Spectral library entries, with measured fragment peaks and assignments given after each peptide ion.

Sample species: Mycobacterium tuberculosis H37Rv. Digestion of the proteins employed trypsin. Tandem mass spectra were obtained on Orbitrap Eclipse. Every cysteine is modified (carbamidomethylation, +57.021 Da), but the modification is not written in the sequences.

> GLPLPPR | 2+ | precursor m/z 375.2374
```text
110.071 -> 10
115.087 -> 8
116.071 -> 9
120.081 -> 21
129.102 -> 32
130.086 -> 16
136.076 -> 39
141.066 -> 4
141.102 -> 7
143.118 -> 27 <a2>
146.061 -> 6
147.113 -> 15
158.092 -> 16 <y1-NH3>
159.076 -> 5
160.097 -> 4
169.097 -> 8
173.129 -> 12
174.055 -> 5
175.088 -> 5
175.119 -> 100 <y1>
181.660 -> 4
183.149 -> 57
185.116 -> 6
187.108 -> 10
187.144 -> 4
201.066 -> 8
201.124 -> 27
204.134 -> 16
207.113 -> 5
211.145 -> 10
212.140 -> 6
229.120 -> 6
245.123 -> 6
246.156 -> 5
255.145 -> 7 <y2-NH3>
258.146 -> 4
259.143 -> 5
269.124 -> 4
272.172 -> 9 <y2>
287.136 -> 5
288.204 -> 8
304.163 -> 13
309.193 -> 6
316.167 -> 6
328.154 -> 13
330.192 -> 10
345.180 -> 5
351.213 -> 7 <y3-H2O>
352.198 -> 17 <y3-NH3>
357.179 -> 8
357.223 -> 5
358.166 -> 19
369.225 -> 95 <y3>
404.192 -> 5
405.179 -> 7
422.204 -> 10
460.251 -> 22
482.308 -> 17 <y4>
535.290 -> 6
537.270 -> 4
565.257 -> 5
579.361 -> 32 <y5>
587.349 -> 5
650.318 -> 7
```
Estimated confidence: 99%

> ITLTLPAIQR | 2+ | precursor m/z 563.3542
```text
110.071 -> 15
120.081 -> 58
127.086 -> 20
129.102 -> 28
130.065 -> 9
136.075 -> 34
143.118 -> 16
157.133 -> 16
158.093 -> 13 <y1-NH3>
167.081 -> 9
169.133 -> 10
171.113 -> 11
173.128 -> 14
175.119 -> 90 <y1>
181.665 -> 18
187.144 -> 41 <a2>
195.077 -> 10
197.128 -> 28 <b2-H2O>
199.180 -> 56
201.123 -> 13
207.113 -> 10
215.139 -> 29 <b2>
227.176 -> 18
242.150 -> 14
244.165 -> 15
258.122 -> 9
259.075 -> 14
285.156 -> 10
292.678 -> 11 <y5²⁺>
298.176 -> 9
310.212 -> 16 <b3-H2O>
324.167 -> 10
330.191 -> 17
334.141 -> 9
387.273 -> 12
411.259 -> 14 <b4-H2O>
429.270 -> 10 <b4>
437.254 -> 12
460.254 -> 39
461.249 -> 14
470.266 -> 8 <y4-NH3>
558.370 -> 13
567.327 -> 9 <y5-NH3>
584.353 -> 100 <y5>
614.322 -> 10
618.324 -> 18
623.315 -> 50
647.320 -> 9
654.431 -> 16
671.464 -> 15
680.420 -> 14 <y6-NH3>
694.352 -> 59
697.432 -> 24 <y6>
784.542 -> 16
793.500 -> 10
798.486 -> 51 <y7>
807.436 -> 16
808.408 -> 25
809.392 -> 8
841.464 -> 18
878.471 -> 16
898.478 -> 60
911.571 -> 35 <y8>
1012.603 -> 21 <y9>
```
Estimated confidence: 99%

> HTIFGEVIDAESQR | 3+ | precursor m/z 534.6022
```text
110.071 -> 8 <Imm-H>
120.081 -> 4 <Imm-F>
136.076 -> 2
158.092 -> 2 <y1-NH3>
159.076 -> 4 <internal-GE-CO>
175.119 -> 11 <y1>
181.656 -> 4
183.113 -> 3
185.165 -> 3 <internal-VI-CO>
187.071 -> 7 <internal-GE>
195.088 -> 2
201.123 -> 3 <internal-EV-CO>
213.160 -> 2 <internal-VI>
229.119 -> 8 <internal-EV>
239.114 -> 17 <b2>
247.164 -> 2
286.152 -> 4 <y2-NH3>
290.162 -> 4
303.178 -> 4 <y2>
306.196 -> 2
308.172 -> 3
316.114 -> 2 <internal-DAE>
316.178 -> 3
328.189 -> 3 <internal-VID>
330.192 -> 7
334.143 -> 2 <internal-FGE>
334.187 -> 4 <b3-H2O>
338.147 -> 2
352.199 -> 6 <b3>
356.157 -> 2
373.185 -> 6 <y3-NH3>
374.237 -> 2
375.233 -> 2
390.211 -> 25 <y3>
435.259 -> 7
499.268 -> 10 <b4>
501.244 -> 4 <y4-H2O>
519.254 -> 23 <y4>
538.279 -> 3 <b5-H2O>
556.289 -> 9 <b5>
572.251 -> 2
590.180 -> 2
590.292 -> 52 <y5>
639.325 -> 3
657.336 -> 5 <a6>
667.322 -> 15 <b6-H2O>
671.308 -> 2
685.332 -> 62 <b6>
687.317 -> 8
688.296 -> 5 <y6-NH3>
689.290 -> 2
698.453 -> 3
705.318 -> 100 <y6>
738.401 -> 3
739.385 -> 2
740.372 -> 2
756.406 -> 11 <a7>
766.392 -> 14 <b7-H2O>
784.401 -> 43 <b7>
800.398 -> 3 <y7-H2O>
818.403 -> 30 <y7>
869.508 -> 2
917.476 -> 2 <y8>
1012.516 -> 2 <b9>
```
Estimated confidence: 99%

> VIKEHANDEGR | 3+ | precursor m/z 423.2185
```text
110.071 -> 15 <Imm-H>
116.071 -> 7
117.364 -> 5
129.102 -> 30
140.081 -> 8
157.809 -> 8
158.092 -> 21 <y1-NH3>
175.118 -> 43 <y1>
181.656 -> 19
185.165 -> 26 <a2>
211.129 -> 9
211.155 -> 9
232.140 -> 19 <y2>
240.134 -> 15
249.097 -> 12
293.102 -> 8
361.184 -> 29 <y3>
373.028 -> 8
393.225 -> 10
399.678 -> 47 <y7²⁺>
405.357 -> 9
414.232 -> 100
442.243 -> 15
459.267 -> 16
461.272 -> 9
469.196 -> 12
476.213 -> 14 <y4>
528.246 -> 26 <y9²⁺>
554.275 -> 15
570.296 -> 12
571.304 -> 32
589.314 -> 21
590.249 -> 20 <y5>
625.352 -> 12
641.372 -> 10
642.375 -> 32
661.291 -> 57 <y6>
670.366 -> 13
688.379 -> 28
698.359 -> 10
785.433 -> 17
798.349 -> 31 <y7>
927.391 -> 24 <y8>
1020.793 -> 9
```
Estimated confidence: 99%